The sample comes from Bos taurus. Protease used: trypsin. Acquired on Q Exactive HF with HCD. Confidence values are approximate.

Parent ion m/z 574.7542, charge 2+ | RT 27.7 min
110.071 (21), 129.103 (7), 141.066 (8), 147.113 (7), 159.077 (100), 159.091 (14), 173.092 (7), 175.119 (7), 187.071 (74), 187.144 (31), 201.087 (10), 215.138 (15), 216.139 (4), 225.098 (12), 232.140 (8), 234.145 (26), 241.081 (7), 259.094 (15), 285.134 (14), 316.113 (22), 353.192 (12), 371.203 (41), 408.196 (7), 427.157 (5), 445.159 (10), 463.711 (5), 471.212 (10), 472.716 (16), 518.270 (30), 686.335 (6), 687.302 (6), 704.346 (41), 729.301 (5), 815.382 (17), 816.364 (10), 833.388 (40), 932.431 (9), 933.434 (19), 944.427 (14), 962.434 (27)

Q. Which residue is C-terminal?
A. Lysine, symbol K.

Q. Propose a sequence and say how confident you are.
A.
1. DAEEWFHSK | 99%

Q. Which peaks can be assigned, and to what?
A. 159.077 (a2), 187.071 (b2), 371.203 (y3), 704.346 (y5), 833.388 (y6), 518.270 (y4), 962.434 (y7), 234.145 (y2), 316.113 (b3), 110.071 (imm. H), 815.382 (y6-18), 472.716 (y7-18^2), 259.094 (internal-EE), 159.091 (imm. W), 285.134 (internal-FH), 944.427 (y7-18), 353.192 (y3-18), 225.098 (internal-HS), 445.159 (b4), 201.087 (internal-AE), 471.212 (internal-WFH), 816.364 (y6-17), 173.092 (internal-AE-28), 241.081 (internal-EE-18), 408.196 (y6-18^2), 129.103 (y1-18), 147.113 (y1), 686.335 (y5-18)

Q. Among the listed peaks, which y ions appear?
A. y1, y2, y3, y4, y5, y6 and y7.

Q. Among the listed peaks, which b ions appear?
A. b2, b3 and b4.